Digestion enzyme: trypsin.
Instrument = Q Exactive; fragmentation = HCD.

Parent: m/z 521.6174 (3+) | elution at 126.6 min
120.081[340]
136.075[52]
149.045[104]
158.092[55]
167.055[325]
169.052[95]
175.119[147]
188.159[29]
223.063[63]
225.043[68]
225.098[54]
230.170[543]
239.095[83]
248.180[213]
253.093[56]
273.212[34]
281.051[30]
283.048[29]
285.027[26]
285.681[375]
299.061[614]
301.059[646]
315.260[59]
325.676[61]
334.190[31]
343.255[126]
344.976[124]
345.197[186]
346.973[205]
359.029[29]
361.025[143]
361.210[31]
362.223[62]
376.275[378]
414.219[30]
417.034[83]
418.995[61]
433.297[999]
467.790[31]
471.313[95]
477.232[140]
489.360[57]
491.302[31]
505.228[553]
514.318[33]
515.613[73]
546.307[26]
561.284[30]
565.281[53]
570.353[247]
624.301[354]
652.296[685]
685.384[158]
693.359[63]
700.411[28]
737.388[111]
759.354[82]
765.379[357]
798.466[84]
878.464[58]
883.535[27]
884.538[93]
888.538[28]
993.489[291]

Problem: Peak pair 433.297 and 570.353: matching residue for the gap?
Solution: The spacing comes out at 137.056. That corresponds to histidine (H), residue mass 137.059.

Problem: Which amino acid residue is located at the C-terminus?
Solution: Lysine (K)

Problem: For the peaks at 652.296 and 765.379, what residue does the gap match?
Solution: The step is 113.083; leucine or isoleucine (L/I) has residue mass 113.084 and matches it.

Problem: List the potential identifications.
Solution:
1. (tmt)-DC(cam)FILDHGK(tmt) (secure)

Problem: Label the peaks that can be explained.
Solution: y1 = 376.275, y2 = 433.297, y3 = 570.353, y3^2 = 285.681, y4 = 685.384, y5 = 798.466, b1 = 345.197, b2 = 505.228, b3 = 652.296, b4 = 765.379, b5 = 878.464, b6 = 993.489, y4-18^2 = 334.190, a2 = 477.232, a3 = 624.301, a4 = 737.388, precursor-18^3 = 515.613, int DH-28 = 225.098, int DH = 253.093, imm(F) = 120.081, intact tag = 230.170

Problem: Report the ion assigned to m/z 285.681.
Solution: m/z 285.681 is assigned as y3^2, that is, the last 3 residues (HGK), charge 2+.

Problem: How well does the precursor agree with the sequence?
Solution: The calculated m/z equals 521.6182; accordingly, the error equals -1.6 ppm.

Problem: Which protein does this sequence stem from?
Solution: Gelsolin (GSN, P06396), residues 330 to 338 (shared; other genes: 1).

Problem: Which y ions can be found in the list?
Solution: y1, y2, y3, y4 and y5.